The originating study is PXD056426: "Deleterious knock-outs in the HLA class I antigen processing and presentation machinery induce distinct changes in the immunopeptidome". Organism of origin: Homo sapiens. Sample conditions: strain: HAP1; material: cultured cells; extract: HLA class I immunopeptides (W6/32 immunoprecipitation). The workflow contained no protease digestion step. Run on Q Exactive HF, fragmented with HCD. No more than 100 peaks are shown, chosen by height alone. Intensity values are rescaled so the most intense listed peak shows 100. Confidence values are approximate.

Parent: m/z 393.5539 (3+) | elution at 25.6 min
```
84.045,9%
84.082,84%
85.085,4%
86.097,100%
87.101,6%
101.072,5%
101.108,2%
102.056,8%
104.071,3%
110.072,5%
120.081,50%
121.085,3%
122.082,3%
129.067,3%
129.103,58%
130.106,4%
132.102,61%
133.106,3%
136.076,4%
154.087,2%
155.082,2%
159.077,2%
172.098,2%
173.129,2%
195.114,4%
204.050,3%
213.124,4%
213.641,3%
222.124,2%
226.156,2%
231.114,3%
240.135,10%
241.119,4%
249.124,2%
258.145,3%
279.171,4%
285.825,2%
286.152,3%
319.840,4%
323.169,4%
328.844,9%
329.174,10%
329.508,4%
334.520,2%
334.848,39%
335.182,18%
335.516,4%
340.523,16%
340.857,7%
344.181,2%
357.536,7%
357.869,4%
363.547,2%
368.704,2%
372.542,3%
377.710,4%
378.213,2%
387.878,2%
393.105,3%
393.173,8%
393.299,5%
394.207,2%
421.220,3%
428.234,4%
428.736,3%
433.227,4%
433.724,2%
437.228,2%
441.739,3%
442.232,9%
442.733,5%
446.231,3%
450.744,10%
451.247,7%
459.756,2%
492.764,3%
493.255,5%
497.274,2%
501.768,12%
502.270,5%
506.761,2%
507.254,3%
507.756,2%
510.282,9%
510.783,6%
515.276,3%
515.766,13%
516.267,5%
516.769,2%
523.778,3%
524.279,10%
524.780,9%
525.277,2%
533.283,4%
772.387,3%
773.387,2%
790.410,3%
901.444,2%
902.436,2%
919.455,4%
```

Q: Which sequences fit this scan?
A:
1. KEKEKQEFL | 98%

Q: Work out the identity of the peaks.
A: [(84.045, "immonium E-H2O"), (84.082, "immonium K-NH3"), (85.085, "immonium K-NH3 isotope"), (86.097, "immonium L/I"), (87.101, "immonium L/I isotope"), (101.072, "immonium Q"), (101.108, "a1"), (102.056, "immonium E"), (120.081, "immonium F"), (121.085, "immonium F isotope"), (132.102, "y1"), (133.106, "y1 isotope"), (240.135, "b2-H2O"), (241.119, "b2-NH3"), (258.145, "b2"), (279.171, "y2"), (377.710, "b6-NH3++"), (378.213, "b6-NH3++ isotope"), (387.878, "precursor-NH3+++"), (441.739, "b7-H2O++"), (442.232, "b7-NH3++"), (442.733, "b7-NH3++ isotope"), (450.744, "b7++"), (451.247, "b7++ isotope"), (497.274, "b4-H2O"), (515.766, "b8-NH3++"), (516.267, "b8-NH3++ isotope"), (516.769, "b8-NH3++ 2nd isotope"), (524.279, "b8++"), (524.780, "b8++ isotope"), (525.277, "b8++ 2nd isotope")]

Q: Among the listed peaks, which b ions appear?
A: b2, b7 and b8.

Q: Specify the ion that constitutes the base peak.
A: The peak at m/z 86.097 comes from immonium L/I, that is, the immonium ion of leucine or isoleucine.